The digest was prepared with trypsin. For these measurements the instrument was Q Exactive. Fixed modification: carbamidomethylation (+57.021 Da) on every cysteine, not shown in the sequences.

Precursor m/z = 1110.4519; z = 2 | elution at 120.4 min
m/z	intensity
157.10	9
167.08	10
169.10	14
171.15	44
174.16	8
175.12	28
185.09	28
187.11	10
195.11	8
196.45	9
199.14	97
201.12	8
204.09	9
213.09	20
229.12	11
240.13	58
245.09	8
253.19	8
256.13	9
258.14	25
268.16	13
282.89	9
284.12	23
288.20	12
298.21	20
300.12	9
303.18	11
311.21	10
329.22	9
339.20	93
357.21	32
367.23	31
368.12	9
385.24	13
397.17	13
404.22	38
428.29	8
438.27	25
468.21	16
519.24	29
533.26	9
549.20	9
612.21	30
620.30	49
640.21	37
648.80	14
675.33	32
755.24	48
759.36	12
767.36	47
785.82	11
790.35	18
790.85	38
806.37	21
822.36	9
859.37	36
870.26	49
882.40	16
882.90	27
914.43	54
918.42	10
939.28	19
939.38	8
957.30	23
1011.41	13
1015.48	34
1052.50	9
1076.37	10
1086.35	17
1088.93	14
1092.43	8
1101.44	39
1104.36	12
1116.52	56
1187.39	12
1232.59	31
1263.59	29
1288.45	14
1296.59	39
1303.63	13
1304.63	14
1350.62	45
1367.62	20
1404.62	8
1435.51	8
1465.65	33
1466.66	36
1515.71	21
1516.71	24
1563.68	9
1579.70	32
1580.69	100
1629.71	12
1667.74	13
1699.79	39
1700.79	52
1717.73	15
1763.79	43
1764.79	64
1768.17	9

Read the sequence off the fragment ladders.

Neutral mass 2218.889 Da (precursor m/z 1110.4519, 2+).

y series from the C-terminal end, starting value H2O + H+ (19.018):
y1 175.12: +156.10 = R
y? 303.18: +128.06 = a gap that could be Q, or A + G
y? 404.22: +101.04 = T
y? 533.26: +129.04 = E
y? 620.30: +87.04 = S
y? 767.36: +147.06 = F
y? 914.43: +147.07 = F
y? 1015.48: +101.05 = T
y? 1116.52: +101.04 = T
y? 1263.59: +147.07 = F
y? 1350.62: +87.03 = S
y? 1465.65: +115.03 = D
y? 1580.69: +115.04 = D
y? 1717.73: +137.04 = H
Final y -> MH+: 502.17 = a stretch that the mass alone does not identify

The b ions, taken from the N-terminus, build up from a proton (1.007):
b? 640.21: +639.20 = a stretch that the mass alone does not identify
b? 755.24: +115.03 = D
b? 870.26: +115.02 = D
b? 957.30: +87.04 = S
b? 1104.36: +147.06 = F

Sequence with mass gaps: [502.17]HDDSFTTFFSET[128.06]R.

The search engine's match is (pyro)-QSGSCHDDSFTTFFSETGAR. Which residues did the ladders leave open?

502.17: (pyro)-QSGSC(cam), 502.148 by calculation
128.06: GA, 128.059 by calculation
The whole peptide comes to 2218.886 Da, against 2218.889 measured.

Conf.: very high
Explained peaks:
| m/z | ion |
|---|---|
| 1580.69 | y14 |
| 1116.52 | y10 |
| 914.43 | y8 |
| 620.30 | y6 |
| 870.26 | b8 |
| 755.24 | b7 |
| 767.36 | y7 |
| 1350.62 | y12 |
| 1101.44 | prec-H2O^2 |
| 404.22 | y4 |
| 640.21 | b6 |
| 859.37 | y15^2 |
| 1466.66 | y13 iso1 |
| 1015.48 | y9 |
| 1465.65 | y13 |
| 612.21 | a6 |
| 1263.59 | y11 |
| 175.12 | y1 |
| 957.30 | b9 |
| 939.28 | b9-H2O |
| 1086.35 | b10-H2O |
| 1717.73 | y15 |
| 1288.45 | b12-H2O |
| 1011.41 | y18^2 |
| 1104.36 | b10 |
| 1187.39 | b11-H2O |
| 303.18 | y3 |
| 1076.37 | a10 |
| 368.12 | internal-HDD |
| 533.26 | y5 |
| 939.38 | y16^2 |
| 1435.51 | b13-H2O |
Probable co-eluting peptide: VVVSAPSPDAPMFVM(ox)GVNEEK [z=2] - b2 199.14, b3 298.21, b4 385.24, y4 519.24, y6 675.33, y7 822.36, y11 1296.59, y12 1367.62, y14 1579.70, y16 1763.79